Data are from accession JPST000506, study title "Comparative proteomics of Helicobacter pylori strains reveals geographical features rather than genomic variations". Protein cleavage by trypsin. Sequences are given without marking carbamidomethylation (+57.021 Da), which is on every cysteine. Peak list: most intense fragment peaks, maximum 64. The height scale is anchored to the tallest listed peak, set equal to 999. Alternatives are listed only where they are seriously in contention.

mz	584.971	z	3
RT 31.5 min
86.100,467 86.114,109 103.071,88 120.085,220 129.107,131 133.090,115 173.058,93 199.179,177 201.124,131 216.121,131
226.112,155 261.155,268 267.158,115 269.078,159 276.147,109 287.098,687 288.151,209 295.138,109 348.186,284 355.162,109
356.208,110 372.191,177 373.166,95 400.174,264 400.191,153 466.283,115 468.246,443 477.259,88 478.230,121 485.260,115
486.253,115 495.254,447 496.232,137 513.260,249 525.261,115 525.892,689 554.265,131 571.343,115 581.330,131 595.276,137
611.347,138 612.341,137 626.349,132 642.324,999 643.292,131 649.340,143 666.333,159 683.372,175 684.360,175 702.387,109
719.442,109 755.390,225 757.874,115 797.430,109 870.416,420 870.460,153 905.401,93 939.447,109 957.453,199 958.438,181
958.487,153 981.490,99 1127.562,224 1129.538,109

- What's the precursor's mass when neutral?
  By the relation M = (m/z − 1.00728) × 3, M is 1751.891 Da.

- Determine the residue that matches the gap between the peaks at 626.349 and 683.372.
  Observed difference: 57.023. Matching residue: glycine (G). Residue mass: 57.021.

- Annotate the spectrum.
  261.155	y2
348.186	y3
495.254	y4
642.324	y5
957.453	y8
1127.562	y10
173.058	b2
287.098	b3
513.260	b5
626.349	b6
683.372	b7
478.230	y4-NH3
939.447	y8-H2O
496.232	b5-NH3
666.333	b7-NH3
981.490	b10-NH3

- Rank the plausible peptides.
  * DGNLIIGLSN(+0.98)IFFSNK [probable, 95%]

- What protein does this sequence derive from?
  Protein disulfide-isomerase DsbK (dsbK, A0A2T6PAP8, Helicobacter pylori), residues 82 to 97 (not unique: other genes encoding it, 6).

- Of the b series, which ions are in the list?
  b2, b3, b5, b6 and b7.

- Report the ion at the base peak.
  m/z 642.324, ion y5, the last 5 residues (FFSNK), charge 1+.

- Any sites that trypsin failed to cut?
  None present.